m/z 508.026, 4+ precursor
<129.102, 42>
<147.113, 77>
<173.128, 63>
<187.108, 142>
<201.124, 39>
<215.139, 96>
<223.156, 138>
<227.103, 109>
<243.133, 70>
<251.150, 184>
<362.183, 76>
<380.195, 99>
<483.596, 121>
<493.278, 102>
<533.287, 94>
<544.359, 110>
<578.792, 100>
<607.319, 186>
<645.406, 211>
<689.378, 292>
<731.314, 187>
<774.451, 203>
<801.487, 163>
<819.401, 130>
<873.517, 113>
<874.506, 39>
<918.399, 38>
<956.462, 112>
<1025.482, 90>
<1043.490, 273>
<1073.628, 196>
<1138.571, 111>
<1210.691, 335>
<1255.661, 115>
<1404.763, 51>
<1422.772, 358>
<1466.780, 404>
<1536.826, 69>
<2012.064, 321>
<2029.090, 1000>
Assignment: HLEINPDHSIVETLRQK
Probability correct: 0.99
Alternative assignments: -
Elemental formula: C88H145N27O28 | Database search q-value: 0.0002
Peak annotations: y(1)-18 = 129.10; y(1) = 147.11; internal-SI-28 = 173.13; internal-SI = 201.12; internal-TL = 215.14; a(2) = 223.16; internal-LE = 243.13; b(2) = 251.15; b(3)-18 = 362.18; b(3) = 380.20; b(4) = 493.28; y(4) = 544.36; b(10)^2 = 578.79; b(5) = 607.32; y(5) = 645.41; y(6) = 774.45; b(7) = 819.40; y(7) = 873.52; b(8) = 956.46; b(9)-18 = 1025.48; b(9) = 1043.49; y(9) = 1073.63; b(10)-18 = 1138.57; y(10) = 1210.69; b(11) = 1255.66; y(12)-18 = 1404.76; y(12) = 1422.77; y(13) = 1536.83; prec = 2029.09

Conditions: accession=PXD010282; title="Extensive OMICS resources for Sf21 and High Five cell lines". Species in the dataset: Spodoptera frugiperda and Trichoplusia ni. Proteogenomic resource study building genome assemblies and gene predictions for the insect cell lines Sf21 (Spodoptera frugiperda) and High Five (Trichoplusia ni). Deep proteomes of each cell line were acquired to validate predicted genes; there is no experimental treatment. Experimental condition: strain: High Five; material: cells; extract: tryptic peptides, high pH reversed-phase prefractionated; method: MaxQuant Andromeda peak list, HCD FTMS. The proteins had been digested by trypsin. The software merged each recognised isotope cluster into one peak at charge 1.